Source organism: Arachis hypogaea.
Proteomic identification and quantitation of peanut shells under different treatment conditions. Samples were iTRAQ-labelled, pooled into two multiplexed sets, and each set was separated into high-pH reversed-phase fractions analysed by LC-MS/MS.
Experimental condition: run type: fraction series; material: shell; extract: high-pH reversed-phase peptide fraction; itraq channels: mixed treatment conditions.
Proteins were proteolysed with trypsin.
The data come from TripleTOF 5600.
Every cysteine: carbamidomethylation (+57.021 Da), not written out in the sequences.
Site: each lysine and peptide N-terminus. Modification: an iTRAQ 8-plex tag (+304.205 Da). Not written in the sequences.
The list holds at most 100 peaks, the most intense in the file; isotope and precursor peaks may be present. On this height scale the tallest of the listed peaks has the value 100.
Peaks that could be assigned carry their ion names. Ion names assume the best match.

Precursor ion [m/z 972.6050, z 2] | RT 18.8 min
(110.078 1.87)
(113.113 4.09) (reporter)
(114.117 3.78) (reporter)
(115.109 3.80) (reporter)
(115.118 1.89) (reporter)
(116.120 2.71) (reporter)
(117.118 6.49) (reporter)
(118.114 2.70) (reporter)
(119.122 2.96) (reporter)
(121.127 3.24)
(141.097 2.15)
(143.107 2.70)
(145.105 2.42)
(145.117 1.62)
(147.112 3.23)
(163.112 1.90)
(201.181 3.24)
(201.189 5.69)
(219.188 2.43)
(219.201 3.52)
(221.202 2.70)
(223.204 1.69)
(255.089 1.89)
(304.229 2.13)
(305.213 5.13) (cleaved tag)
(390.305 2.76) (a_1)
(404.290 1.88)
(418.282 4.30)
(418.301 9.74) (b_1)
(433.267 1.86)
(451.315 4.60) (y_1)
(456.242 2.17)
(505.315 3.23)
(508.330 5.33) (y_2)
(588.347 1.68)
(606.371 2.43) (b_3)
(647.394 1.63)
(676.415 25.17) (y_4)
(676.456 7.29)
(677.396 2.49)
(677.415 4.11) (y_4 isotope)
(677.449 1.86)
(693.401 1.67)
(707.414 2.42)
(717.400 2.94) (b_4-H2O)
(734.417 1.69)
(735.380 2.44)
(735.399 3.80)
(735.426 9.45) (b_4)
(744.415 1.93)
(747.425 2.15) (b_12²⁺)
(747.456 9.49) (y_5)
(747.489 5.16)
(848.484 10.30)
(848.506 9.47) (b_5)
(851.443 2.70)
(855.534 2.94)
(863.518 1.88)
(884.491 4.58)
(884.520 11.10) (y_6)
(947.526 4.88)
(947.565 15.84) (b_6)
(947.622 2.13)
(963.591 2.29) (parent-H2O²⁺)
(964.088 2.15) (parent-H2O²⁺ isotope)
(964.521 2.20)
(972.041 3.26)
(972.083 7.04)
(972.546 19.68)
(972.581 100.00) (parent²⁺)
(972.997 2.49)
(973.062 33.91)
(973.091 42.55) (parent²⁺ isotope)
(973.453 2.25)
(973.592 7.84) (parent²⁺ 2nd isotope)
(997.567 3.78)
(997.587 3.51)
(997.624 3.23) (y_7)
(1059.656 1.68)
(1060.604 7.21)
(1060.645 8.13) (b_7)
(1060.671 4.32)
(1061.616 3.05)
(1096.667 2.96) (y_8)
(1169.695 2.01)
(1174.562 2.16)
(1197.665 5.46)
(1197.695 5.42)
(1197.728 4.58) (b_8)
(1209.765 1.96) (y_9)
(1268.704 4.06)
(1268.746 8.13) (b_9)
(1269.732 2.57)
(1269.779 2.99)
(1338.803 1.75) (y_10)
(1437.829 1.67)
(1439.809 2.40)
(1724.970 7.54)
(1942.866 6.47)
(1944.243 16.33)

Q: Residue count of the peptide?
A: It contains 13 residues.

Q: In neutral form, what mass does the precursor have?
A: First m/z − 1.00728, then × 2: 1943.195 Da.

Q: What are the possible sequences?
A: LSTEIVIHAPAGK [99%]